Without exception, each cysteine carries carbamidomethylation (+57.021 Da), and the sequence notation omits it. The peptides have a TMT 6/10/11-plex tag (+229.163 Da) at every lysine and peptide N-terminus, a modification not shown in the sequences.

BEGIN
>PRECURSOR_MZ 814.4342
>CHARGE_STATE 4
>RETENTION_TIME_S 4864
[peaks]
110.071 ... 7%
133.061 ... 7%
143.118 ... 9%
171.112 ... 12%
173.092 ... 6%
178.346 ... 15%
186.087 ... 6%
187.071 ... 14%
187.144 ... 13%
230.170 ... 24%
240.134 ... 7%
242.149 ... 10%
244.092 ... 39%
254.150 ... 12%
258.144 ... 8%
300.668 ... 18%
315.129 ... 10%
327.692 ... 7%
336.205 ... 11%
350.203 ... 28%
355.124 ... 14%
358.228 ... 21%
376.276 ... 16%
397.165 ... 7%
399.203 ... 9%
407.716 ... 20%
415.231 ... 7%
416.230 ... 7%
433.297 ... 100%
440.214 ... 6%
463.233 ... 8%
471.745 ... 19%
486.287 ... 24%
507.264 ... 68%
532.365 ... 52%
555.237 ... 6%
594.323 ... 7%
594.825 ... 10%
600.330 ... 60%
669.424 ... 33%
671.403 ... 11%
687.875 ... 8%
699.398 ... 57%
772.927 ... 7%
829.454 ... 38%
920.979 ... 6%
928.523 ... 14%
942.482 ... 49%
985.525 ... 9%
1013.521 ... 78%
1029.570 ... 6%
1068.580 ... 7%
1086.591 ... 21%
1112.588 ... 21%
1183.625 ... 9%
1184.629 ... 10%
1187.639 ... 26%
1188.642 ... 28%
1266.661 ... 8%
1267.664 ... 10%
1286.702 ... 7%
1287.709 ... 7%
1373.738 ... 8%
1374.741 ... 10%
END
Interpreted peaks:
110.071  imm(H)
143.118  int. AV-CO
171.112  int. AV
173.092  int. AT
186.087  int. QG
187.071  int. GE
230.170  tag ion
240.134  int. GLS-H2O
242.149  int. LQ
244.092  int. DQ
258.144  int. GLS
315.129  int. DQA
358.228  b1
376.276  y1
397.165  int. VCH
415.231  y5++
433.297  y2
486.287  b2
532.365  y3
594.323  y9++
594.825  y9++ isotope
600.330  b3
669.424  y4
671.403  a4
699.398  b4
829.454  y5
920.979  y16-NH3++
928.523  y6
942.482  b6
985.525  a7
1013.521  b7
1029.570  y7
1068.580  y8-H2O
1086.591  y8
1112.588  b8
1183.625  b9
1184.629  b9 isotope
1187.639  y9
1188.642  y9 isotope
1266.661  b10-H2O
1267.664  b10-H2O isotope
1286.702  y10
1287.709  y10 isotope
1373.738  y11
1374.741  y11 isotope
ID: QQNVDQAVATLQGEGLSVTGTVCHVGK
Estimated probability: 99%
Formula: C132[13C]8H234N38[15N]2O46S
Theoretical neutral mass: 3253.7131 Da
Share of listed intensity explained: 77%
Backbone bonds with an ion: 19 of 26
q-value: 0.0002
Stretches of unproven order: D5-Q6, T10-L16

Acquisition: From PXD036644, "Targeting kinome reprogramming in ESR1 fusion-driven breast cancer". The study covers Homo sapiens and Mus musculus. Experimental condition: material: patient-derived xenograft tumor; clinical group: ER-positive breast cancer; fraction: 04. Proteolysis was carried out with trypsin. Spectra were acquired by HCD fragmentation; the instrument was LTQ Orbitrap.